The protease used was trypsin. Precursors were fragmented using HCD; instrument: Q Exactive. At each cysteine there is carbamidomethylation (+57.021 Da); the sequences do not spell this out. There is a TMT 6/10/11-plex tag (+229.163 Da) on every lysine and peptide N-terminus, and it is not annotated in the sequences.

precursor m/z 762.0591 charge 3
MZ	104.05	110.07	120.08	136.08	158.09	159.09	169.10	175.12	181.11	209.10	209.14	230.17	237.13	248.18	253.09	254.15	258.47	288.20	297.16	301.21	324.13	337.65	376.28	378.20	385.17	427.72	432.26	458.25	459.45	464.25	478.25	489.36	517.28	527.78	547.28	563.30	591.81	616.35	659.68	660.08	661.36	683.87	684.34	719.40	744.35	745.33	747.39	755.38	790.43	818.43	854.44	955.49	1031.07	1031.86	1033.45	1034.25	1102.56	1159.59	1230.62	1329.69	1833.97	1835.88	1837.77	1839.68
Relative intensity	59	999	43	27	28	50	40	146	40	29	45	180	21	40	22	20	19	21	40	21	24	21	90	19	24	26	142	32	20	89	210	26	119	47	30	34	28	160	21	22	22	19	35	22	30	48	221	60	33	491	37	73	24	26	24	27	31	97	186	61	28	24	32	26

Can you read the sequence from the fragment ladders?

Given a precursor m/z of 762.0591 and a charge of 3+, the neutral mass equals 2283.155 Da.

y series read C-terminus first; origin at water plus a proton (19.018):
y1 175.12: +156.10 = R
y? 432.26: +257.14 = a gap that fits R + T (order open)
y? 547.28: +115.02 = D
y? 684.34: +137.06 = H
y? 755.38: +71.04 = A
y? 854.44: +99.06 = V
y? 1102.56: +248.12 = a gap that fits F + T (order open)
y? 1159.59: +57.03 = G
y? 1230.62: +71.03 = A
Difference between MH+ and the last y ion: 1053.54 = a gap, not read here

b ladder (N-terminus first), start = proton (1.007):
b1 301.21: +300.20 = A with the terminal +229.16
b3 517.28: +216.07 = a gap that fits D + T, or E + S (order open)
b4 616.35: +99.07 = V
b5 747.39: +131.04 = M
b6 818.43: +71.04 = A
b7 955.49: +137.06 = H
b? 1329.69: +374.20 = a gap, not read here

b 955.49 plus y 1230.62 differs from the neutral mass plus two protons by 99.06 = V
b 1329.69 plus y 1102.56 differs from the neutral mass plus two protons by 147.08 = F
b 1329.69 plus y 854.44 differs from the neutral mass plus two protons by 101.04 = T

These steps get as far as A{216.07}VMAHVAGFTVAHD{257.14}R, leaving the gaps open.

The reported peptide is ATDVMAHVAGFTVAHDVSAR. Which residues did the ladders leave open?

TD weighs 216.075, for the gap of 216.07.
VSA weighs 257.138, for the gap of 257.14.
Whole peptide: calculated 2283.163 Da, measured 2283.155.

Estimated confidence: confident
Identified fragments:
104.05,immonium M
110.07,immonium H
120.08,immonium F
158.09,y1-NH3
175.12,y1
181.11,int AH-CO
209.10,int AH
209.14,int HV-CO
230.17,tag ion
237.13,int HV
253.09,int HD
301.21,b1
324.13,int AHD
427.72,y8^2
432.26,y4
478.25,b7^2
517.28,b3
527.78,b8^2
547.28,y5
563.30,b9^2
591.81,b10^2
616.35,b4
684.34,y6
719.40,a5
747.39,b5
755.38,y7
790.43,a6
818.43,b6
854.44,y8
955.49,b7
1102.56,y10
1159.59,y11
1230.62,y12
1329.69,b11